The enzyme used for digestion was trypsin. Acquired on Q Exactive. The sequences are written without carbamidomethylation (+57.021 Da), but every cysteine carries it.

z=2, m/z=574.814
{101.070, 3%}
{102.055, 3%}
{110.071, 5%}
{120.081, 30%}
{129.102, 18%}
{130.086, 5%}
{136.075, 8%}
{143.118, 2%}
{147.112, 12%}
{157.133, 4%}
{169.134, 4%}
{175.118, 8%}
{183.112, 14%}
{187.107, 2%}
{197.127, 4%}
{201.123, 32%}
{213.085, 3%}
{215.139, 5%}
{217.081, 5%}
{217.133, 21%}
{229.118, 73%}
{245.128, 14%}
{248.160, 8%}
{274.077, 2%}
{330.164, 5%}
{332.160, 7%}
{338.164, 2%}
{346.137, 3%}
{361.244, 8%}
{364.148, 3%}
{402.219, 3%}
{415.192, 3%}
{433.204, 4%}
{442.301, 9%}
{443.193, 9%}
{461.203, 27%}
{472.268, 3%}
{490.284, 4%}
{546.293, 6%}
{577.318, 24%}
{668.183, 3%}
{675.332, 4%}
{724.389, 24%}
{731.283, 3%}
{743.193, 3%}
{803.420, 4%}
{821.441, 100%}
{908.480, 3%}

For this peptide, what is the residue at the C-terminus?
K (lysine).

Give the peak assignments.
102.055: E immonium, 120.081: F immonium, 129.102: y1-H2O, 130.086: y1-NH3, 147.112: y1, 169.134: VP-CO internal, 197.127: VP internal, 201.123: a2, 215.139: LT internal, 217.081: SE internal, 217.133: PF-CO internal, 229.118: b2, 245.128: PF internal, 248.160: y2, 330.164: SEL internal, 332.160: PFS internal, 346.137: FSE-H2O internal, 361.244: y3, 364.148: FSE internal, 402.219: y7-H2O(2+), 461.203: PFSE internal, 490.284: y4, 577.318: y5, 675.332: PFSELT internal, 724.389: y6, 803.420: y7-H2O, 821.441: y7

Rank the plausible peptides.
IDVPFSELTK
Certainty: very strong, 99%

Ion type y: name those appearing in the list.
y1, y2, y3, y4, y5, y6 and y7.